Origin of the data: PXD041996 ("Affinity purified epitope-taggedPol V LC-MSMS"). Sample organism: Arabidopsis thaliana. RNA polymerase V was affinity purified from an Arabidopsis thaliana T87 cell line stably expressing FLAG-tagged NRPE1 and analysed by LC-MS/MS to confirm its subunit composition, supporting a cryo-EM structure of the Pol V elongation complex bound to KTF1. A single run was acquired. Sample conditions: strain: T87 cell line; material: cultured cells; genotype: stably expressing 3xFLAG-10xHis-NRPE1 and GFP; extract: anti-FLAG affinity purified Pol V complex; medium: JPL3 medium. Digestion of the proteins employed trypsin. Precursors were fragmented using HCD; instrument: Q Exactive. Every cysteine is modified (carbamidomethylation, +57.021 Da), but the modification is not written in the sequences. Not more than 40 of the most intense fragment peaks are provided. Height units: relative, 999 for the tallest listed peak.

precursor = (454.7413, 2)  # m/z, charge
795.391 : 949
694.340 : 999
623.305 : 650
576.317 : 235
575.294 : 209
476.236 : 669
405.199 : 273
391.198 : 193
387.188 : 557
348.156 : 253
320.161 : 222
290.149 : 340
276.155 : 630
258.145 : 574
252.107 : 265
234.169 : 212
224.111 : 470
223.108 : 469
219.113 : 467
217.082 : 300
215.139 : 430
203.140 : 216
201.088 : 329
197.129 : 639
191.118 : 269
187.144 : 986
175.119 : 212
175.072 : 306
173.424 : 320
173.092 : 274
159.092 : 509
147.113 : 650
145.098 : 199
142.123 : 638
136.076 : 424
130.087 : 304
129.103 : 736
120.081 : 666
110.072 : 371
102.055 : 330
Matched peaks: y1+ +K = 147.113, y2+ +E = 276.155, y3+ +E = 405.199, y4+ +A = 476.236, y5+ +F = 623.305, y6+ +A = 694.340, y7+ +T = 795.391, b2+ +IT = 215.139, y1-H2O+ = 129.103, y1-NH3+ = 130.087, y2-H2O+ = 258.145, y3-H2O+ = 387.188, b2-H2O+ = 197.129, a2+ = 187.144, internal TA-CO = 145.098, internal TA = 173.092, internal AF-CO = 191.118, internal AE = 201.088, internal AF = 219.113, internal AFA = 290.149, internal TAF = 320.161, internal FAE = 348.156, internal TAFA = 391.198, Imm-E = 102.055, Imm-F = 120.081
Possible sequences: {"ITAFAEEK": "99%"}
Modifications: none | Precursor mass error: +3.2 ppm | Share of listed intensity explained: 71% | Bond coverage: 7 of 7 | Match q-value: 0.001 | Precursor neutral mass: 907.468 Da | Order taken from the database: none